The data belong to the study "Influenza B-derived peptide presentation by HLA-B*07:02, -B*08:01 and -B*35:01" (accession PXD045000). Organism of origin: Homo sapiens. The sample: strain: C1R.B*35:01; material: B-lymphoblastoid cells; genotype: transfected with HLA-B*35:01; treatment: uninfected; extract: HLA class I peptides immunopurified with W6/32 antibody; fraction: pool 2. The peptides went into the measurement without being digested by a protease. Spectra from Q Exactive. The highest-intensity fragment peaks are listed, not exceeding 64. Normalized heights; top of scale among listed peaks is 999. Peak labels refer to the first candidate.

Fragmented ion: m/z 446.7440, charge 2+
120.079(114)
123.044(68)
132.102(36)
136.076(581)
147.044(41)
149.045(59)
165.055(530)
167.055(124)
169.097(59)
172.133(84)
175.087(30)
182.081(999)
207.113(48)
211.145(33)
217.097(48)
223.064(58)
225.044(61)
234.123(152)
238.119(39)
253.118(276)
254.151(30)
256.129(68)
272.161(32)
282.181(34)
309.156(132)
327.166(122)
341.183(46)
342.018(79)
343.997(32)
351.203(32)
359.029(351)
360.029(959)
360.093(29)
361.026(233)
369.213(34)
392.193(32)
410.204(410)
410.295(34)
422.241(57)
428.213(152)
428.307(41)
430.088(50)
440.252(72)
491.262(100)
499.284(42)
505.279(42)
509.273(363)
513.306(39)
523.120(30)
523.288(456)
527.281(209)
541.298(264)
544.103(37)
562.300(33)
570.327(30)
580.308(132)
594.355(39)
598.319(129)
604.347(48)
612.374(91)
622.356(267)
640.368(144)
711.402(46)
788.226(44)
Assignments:
* 182.081 = y1 +Y
* 253.118 = y2 +A
* 211.145 = b2 +IP
* 282.181 = b3 +A
* 369.213 = b4 +S
* 440.252 = b5 +A
* 541.298 = b6 +T
* 640.368 = b7 +V
* 711.402 = b8 +A
* 351.203 = b4-H2O
* 422.241 = b5-H2O
* 523.288 = b6-H2O
* 622.356 = b7-H2O
* 513.306 = a6
* 612.374 = a7
* 238.119 = int(PAS-H2O)
* 254.151 = int(ATV-H2O)
* 256.129 = int(PAS)
* 272.161 = int(ATV)
* 327.166 = int(PASA)
* 428.213 = int(PASAT)
* 527.281 = int(PASATV)
* 136.076 = imm(Y)
Top candidate: IPASATVAY (98%)
Elemental formula: C41H65N9O13; Precursor error: +3.7 ppm; Intensity explained: 45%; Observed mass: 891.473 Da